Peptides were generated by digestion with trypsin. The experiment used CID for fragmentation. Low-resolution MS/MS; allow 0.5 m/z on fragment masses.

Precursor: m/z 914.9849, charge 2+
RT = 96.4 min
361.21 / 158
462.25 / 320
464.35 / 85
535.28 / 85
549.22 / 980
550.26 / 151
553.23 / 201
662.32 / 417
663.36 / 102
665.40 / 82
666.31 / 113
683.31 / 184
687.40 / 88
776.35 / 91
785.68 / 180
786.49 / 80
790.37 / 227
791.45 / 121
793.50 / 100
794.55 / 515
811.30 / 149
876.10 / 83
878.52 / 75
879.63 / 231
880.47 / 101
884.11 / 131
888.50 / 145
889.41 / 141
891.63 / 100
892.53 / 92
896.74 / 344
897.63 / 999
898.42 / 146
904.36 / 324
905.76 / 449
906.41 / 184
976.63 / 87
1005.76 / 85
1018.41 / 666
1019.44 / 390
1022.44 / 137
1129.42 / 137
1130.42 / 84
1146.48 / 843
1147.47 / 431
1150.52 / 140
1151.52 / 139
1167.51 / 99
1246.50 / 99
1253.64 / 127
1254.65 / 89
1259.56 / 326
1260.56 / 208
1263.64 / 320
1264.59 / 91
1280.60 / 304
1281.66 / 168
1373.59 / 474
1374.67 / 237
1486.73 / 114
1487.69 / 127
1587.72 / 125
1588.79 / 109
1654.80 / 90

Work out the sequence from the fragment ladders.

The precursor ion at m/z 914.9849 carries charge 2+, so its neutral mass is 1827.955 Da.

y ions, from the C-terminus, starting at water plus a proton (19.018):
y2 361.21: +342.19 = a gap consistent with R + W
y3 462.25: +101.04 = T
y4 549.22: +86.97 = S
y5 662.32: +113.10 = L/I
y6 790.37: +128.05 = K/Q
y7 904.36: +113.99 = N
y8 1018.41: +114.05 = N
y9 1146.48: +128.07 = K/Q
y10 1259.56: +113.08 = L/I
y11 1373.59: +114.03 = N
y12 1486.73: +113.14 = L/I
y13 1587.72: +100.99 = T
Subtracting the last y ion from MH+: 241.24 = a gap consistent with K/Q + L/I

Start at 1.007 (a proton) and follow the b series from the N-terminus:
b(n) 683.31: +682.30 = a stretch that the mass alone does not identify
b(n) 811.30: +127.99 = K/Q
b(n) 1167.51: +356.21 = a stretch that the mass alone does not identify
b(n) 1280.60: +113.09 = L/I
b(n) 1654.80: +374.20 = a stretch that the mass alone does not identify
Final b -> MH+ less water: 156.15 = R

Across the two ladders, b 1654.80 to the complement of y 361.21: 186.04 = W

From these steps alone: <gap 241.24>TLNL(K/Q)NN(K/Q)LSTWR. I and L are not distinguished.

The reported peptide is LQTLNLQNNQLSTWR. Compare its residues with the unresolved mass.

Gap 241.24 -> LQ (241.143)
Peptide mass: 1827.959 Da (calculated).

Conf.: firm, 99%
Explained peaks: 361.21: y2 | 462.25: y3 | 549.22: y4 | 550.26: y4 isotope | 553.23: b5-NH3 | 662.32: y5 | 663.36: y5 isotope | 665.40: b6-H2O | 666.31: b6-NH3 | 683.31: b6 | 687.40: y11++ | 790.37: y6 | 791.45: y6 isotope | 794.55: y13++ | 811.30: b7 | 904.36: y7 | 905.76: precursor-H2O++ | 1018.41: y8 | 1019.44: y8 isotope | 1022.44: b9-NH3 | 1129.42: y9-NH3 | 1130.42: y9-NH3 isotope | 1146.48: y9 | 1147.47: y9 isotope | 1150.52: b10-NH3 | 1167.51: b10 | 1259.56: y10 | 1260.56: y10 isotope | 1263.64: b11-NH3 | 1264.59: b11-NH3 isotope | 1280.60: b11 | 1281.66: b11 isotope | 1373.59: y11 | 1374.67: y11 isotope | 1486.73: y12 | 1487.69: y12 isotope | 1587.72: y13 | 1588.79: y13 isotope | 1654.80: b14